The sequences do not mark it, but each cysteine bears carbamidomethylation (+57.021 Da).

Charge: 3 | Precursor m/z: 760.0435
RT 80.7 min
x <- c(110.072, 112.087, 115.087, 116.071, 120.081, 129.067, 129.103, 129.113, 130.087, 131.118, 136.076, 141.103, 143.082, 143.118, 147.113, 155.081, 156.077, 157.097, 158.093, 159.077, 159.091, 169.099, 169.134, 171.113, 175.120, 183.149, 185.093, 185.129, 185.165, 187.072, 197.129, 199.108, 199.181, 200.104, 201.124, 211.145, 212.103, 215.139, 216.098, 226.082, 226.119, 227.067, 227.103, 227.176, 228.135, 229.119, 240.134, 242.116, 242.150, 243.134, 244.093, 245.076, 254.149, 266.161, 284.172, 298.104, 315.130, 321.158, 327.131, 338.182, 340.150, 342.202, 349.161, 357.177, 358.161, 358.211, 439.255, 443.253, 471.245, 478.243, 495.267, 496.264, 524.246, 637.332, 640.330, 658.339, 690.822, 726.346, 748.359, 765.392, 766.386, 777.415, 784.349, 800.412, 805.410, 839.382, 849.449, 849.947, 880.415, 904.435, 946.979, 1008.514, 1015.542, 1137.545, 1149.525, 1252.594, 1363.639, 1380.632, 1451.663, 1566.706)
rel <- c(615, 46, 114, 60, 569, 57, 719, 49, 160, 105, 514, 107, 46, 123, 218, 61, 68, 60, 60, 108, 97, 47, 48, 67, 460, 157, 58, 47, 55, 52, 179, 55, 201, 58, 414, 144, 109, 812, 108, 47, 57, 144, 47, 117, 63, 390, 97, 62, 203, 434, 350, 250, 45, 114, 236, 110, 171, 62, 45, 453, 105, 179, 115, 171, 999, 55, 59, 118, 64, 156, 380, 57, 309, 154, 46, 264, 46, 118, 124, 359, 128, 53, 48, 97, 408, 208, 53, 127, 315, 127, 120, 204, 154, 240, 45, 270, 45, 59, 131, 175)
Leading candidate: LEDLLQDAQDEKDQLGEYR
Confidence in the match: high
Modified residues: none | Molecular formula: C96H152N26O38 | Calculated mass: 2277.0761 Da | Precursor error: +14.3 ppm | Bond coverage: 15 of 18 | Taxon: Felis catus | Observed mass: 2277.109 Da | Residues whose order the peaks leave open: L1-E2, L5-Q6, G16-E17
Assignments:
358.161 → b3+
215.139 → a2+
136.076 → imm(Y)
175.120 → y1+
338.182 → y2+
243.134 → b2+
765.392 → y6+
880.415 → y7+
524.246 → y4+
1252.594 → y10+
1137.545 → y9+
839.382 → y14-NH3++
1008.514 → y8+
342.202 → int(DLL)
1566.706 → y13+
315.130 → int(QDA)
357.177 → int(LQD)
637.332 → y5+
1451.663 → y12+
904.435 → y15++
748.359 → y6-NH3+
726.346 → y12++
443.253 → a4+
340.150 → b3-H2O+
471.245 → b4+
321.158 → y2-NH3+
158.093 → y1-NH3+
1380.632 → y11+
129.113 → imm(R)
690.822 → y11++
112.087 → imm(R-NH3)

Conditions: This sample is of Felis catus origin. Resource study building a PeptideAtlas of the domestic cat proteome from immortalized feline cell lines, several tissues and serum using DDA proteomics. Tissues come from a single healthy cat, acquired as technical replicate runs; the aim is identification coverage, not comparison between groups. Recorded for this sample: material: brain tissue; health: healthy. Proteolytic enzyme: trypsin. Note that the data were acquired on Q Exactive HF with HCD fragmentation.